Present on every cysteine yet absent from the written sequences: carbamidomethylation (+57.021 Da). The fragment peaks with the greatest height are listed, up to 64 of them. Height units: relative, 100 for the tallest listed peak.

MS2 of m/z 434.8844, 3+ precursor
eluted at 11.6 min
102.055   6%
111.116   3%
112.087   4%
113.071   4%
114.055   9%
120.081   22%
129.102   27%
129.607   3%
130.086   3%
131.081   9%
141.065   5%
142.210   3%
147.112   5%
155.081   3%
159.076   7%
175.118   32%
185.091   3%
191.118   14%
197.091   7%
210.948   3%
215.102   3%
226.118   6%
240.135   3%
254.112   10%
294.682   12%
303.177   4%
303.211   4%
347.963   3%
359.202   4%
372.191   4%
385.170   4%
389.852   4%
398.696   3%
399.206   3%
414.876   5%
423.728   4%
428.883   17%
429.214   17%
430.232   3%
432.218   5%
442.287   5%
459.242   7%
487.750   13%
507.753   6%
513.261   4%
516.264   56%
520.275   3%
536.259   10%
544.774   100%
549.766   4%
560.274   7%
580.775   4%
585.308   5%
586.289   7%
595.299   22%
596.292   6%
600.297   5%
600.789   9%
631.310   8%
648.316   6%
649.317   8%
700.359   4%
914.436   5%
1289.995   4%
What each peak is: y1+ +R at 175.118, y2+ +K at 303.211, y4++ +ER at 294.682, y5++ +E at 359.202, y6++ +E at 423.728, y7++ +A at 459.242, y8++ +G at 487.750, y9++ +G at 516.264, y10++ +G at 544.774, y11++ +T at 595.299, b1+ +[Acetyl]-A at 114.055, b2+ +T at 215.102, y3-NH3+ at 442.287, y9-NH3++ at 507.753, y10-NH3++ at 536.259, y11-H2O++ at 586.289, b2-H2O+ at 197.091, b3-H2O+ at 254.112, parent-H2O+++ at 428.883, internal-TG-CO at 131.081, internal-TG-H2O at 141.065, internal-TG at 159.076, imm. E at 102.055, imm. R-NH3 at 112.087, parent-H2O+++ iso1 at 429.214
Proposed peptides:
1) [Acetyl]-ATGGGAEEERKR 99%
PTMs: acetylation on the N-terminus | Elemental formula: C51H87N19O21 | Explained intensity: 63% | Taxon: Homo sapiens | Measured neutral mass: 1301.631 Da | Residues the ladder does not order: E9-R10

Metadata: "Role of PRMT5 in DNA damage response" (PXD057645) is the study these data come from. The analysed material came from Homo sapiens. Conditions of this sample: treatment: untreated. Protease: trypsin. Which instrument and fragmentation? Orbitrap Exploris 240 and HCD.